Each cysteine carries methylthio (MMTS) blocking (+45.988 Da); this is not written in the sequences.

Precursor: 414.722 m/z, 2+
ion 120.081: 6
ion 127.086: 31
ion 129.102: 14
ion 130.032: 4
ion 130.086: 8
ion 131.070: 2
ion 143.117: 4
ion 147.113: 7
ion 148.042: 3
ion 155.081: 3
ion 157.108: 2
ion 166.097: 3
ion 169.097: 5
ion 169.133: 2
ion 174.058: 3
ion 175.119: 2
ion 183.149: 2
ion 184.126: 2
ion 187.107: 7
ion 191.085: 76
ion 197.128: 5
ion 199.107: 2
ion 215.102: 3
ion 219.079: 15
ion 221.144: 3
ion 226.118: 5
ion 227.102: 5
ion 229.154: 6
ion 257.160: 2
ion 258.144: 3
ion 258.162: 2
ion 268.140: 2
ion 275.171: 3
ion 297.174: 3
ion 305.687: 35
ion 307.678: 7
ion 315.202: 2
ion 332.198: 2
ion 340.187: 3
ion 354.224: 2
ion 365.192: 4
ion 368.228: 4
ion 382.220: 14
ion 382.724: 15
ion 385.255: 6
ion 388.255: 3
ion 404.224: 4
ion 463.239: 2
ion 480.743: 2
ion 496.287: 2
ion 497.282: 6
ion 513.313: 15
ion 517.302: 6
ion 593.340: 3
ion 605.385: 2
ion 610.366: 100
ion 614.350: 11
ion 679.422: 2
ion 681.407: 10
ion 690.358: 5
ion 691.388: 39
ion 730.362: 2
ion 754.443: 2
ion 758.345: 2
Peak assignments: 155.081 b2-CH4SO, 169.097 int(AP), 191.085 a2, 219.079 b2, 226.118 int(PQ), 229.154 y2, 257.160 y4++, 297.174 y5-NH3++, 305.687 y5++, 368.228 y3-NH3, 382.220 int(PQR), 382.724 parent-CH4SO++, 385.255 y3, 496.287 y4-NH3, 513.313 y4, 593.340 y5-NH3, 610.366 y5, 681.407 y6
Peptide call: M(+15.99)APQRPL (confident)
Modified residues: oxidation on M1; Matched intensity: 57%; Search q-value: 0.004; Observed mass: 827.429 Da; Peptide ends: one end was not made by the enzyme

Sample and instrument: The sample comes from Marchantia polymorpha. enzyme=trypsin. Which instrument and fragmentation? Orbitrap Exploris 480 and HCD.